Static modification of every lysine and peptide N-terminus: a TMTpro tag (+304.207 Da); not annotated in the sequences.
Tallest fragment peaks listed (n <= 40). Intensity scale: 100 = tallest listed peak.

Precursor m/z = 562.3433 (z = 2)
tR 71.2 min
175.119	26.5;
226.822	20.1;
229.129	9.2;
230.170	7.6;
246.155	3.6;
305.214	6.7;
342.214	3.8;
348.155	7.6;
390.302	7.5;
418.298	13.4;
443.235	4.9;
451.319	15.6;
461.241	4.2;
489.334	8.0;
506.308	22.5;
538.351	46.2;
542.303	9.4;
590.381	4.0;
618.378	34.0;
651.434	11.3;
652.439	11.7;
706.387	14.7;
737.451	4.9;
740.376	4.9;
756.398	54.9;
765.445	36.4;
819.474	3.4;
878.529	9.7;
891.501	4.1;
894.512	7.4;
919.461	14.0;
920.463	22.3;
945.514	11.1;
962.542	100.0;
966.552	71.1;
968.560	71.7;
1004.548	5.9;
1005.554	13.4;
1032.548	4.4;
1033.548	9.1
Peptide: IAEFIAR - high, 99%
Mods: only the fixed ones
Calculated monoisotopic mass: 1122.6722 Da
Bonds covered: 6 of 6
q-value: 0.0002
Protein: Putative pilus assembly transmembrane protein (PilQ, Q6MRH2)
Location: 189-195
Residues whose order the peaks leave open: none
Fragment matches:
175.119: y1
229.129: y2-NH3
246.155: y2
305.214: whole tag
342.214: y3-NH3
348.155: int AEF
390.302: a1
418.298: b1
461.241: int AEFI
489.334: b2
506.308: y4
590.381: a3
618.378: b3
706.387: y6
737.451: a4
765.445: b4
878.529: b5

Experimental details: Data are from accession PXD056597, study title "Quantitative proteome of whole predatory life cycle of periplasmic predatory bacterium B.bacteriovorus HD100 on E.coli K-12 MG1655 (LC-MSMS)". organism=Bdellovibrio bacteriovorus HD100. Recorded for this sample: strain: HD100 and K-12 MG1655; material: cell pellet; genotype: wild type; medium: Ca/HEPES buffer. Protein cleavage by trypsin. Acquired on Orbitrap Fusion Lumos.